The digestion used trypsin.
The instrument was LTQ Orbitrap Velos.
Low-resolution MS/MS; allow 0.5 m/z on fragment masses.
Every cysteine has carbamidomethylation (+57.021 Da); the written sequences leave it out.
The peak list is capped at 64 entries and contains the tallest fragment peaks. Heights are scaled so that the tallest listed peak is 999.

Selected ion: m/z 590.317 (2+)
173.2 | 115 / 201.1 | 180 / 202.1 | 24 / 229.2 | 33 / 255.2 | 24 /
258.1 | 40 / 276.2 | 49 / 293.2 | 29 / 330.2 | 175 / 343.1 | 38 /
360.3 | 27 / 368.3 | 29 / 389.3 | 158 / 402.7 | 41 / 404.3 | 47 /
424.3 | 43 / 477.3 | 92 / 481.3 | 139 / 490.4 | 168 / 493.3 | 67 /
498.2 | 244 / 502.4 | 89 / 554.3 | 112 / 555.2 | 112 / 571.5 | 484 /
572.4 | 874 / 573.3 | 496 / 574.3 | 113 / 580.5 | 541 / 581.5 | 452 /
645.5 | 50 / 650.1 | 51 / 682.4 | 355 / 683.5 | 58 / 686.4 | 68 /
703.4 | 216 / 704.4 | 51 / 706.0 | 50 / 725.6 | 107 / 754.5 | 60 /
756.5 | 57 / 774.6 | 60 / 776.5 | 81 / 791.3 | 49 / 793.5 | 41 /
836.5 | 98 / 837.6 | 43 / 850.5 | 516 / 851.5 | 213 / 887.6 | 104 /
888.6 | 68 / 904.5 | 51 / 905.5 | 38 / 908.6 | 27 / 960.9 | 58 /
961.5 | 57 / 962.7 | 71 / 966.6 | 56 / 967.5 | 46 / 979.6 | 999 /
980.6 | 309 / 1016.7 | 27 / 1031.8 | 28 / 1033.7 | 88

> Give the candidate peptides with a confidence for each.
* SLEFNSIIEK: secure

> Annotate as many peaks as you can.
979.6 -> y8, 572.4 -> y5-NH3, 850.5 -> y7, 980.6 -> y8 M+1, 703.4 -> y6, 851.5 -> y7 M+1, 201.1 -> b2, 330.2 -> b3, 490.4 -> y8 2+, 389.3 -> y3, 481.3 -> y8-H2O 2+, 173.2 -> a2, 477.3 -> b4, 502.4 -> y4, 1033.7 -> b9, 686.4 -> y6-NH3, 961.5 -> y8-H2O, 904.5 -> b8, 704.4 -> y6 M+1, 276.2 -> y2, 791.3 -> b7, 258.1 -> y2-H2O, 905.5 -> b8 M+1

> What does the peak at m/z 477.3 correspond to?
The peak at m/z 477.3 is the ion b4, which here means the first 4 residues (SLEF), charge 1+.

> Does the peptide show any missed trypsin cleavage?
It has none.